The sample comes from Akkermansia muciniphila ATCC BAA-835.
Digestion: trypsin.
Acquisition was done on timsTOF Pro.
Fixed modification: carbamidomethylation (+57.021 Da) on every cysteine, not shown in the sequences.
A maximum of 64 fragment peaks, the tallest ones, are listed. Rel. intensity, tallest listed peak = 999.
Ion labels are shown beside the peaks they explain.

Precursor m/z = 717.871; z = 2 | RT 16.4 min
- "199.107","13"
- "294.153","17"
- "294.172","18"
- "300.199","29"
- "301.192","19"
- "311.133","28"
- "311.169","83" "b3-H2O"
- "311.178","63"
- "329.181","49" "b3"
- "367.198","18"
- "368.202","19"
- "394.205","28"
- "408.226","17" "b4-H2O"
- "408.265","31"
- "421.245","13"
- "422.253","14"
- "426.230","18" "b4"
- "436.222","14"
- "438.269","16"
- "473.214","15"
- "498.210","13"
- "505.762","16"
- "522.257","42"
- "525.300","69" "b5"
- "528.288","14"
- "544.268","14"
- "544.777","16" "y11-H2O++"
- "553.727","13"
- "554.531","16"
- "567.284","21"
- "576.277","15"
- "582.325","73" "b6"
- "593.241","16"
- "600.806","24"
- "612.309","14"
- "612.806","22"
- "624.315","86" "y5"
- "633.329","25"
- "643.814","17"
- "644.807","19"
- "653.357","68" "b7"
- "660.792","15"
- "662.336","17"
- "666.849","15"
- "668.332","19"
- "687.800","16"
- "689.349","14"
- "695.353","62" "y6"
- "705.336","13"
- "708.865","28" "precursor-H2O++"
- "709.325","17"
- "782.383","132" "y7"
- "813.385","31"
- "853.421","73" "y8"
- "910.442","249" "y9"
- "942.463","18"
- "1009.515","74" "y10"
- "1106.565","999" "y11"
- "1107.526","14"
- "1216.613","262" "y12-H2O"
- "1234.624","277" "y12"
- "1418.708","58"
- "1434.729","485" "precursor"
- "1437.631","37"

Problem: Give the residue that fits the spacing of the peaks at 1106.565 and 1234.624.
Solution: The gap equals 128.059 and corresponds to glutamine (Q), which has a residue mass of 128.059.

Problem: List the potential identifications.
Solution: LSQPVGASAGCIFK
Certainty: confident, 99%

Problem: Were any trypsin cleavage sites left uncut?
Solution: None.

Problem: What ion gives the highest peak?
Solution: m/z 1106.565 is y11: the last 11 residues (PVGASAGCIFK), charge 1+.

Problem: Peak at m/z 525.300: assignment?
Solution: The signal at m/z 525.300 is annotated b5: the first 5 residues (LSQPV), charge 1+.

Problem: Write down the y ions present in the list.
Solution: y5, y6, y7, y8, y9, y10, y11 and y12.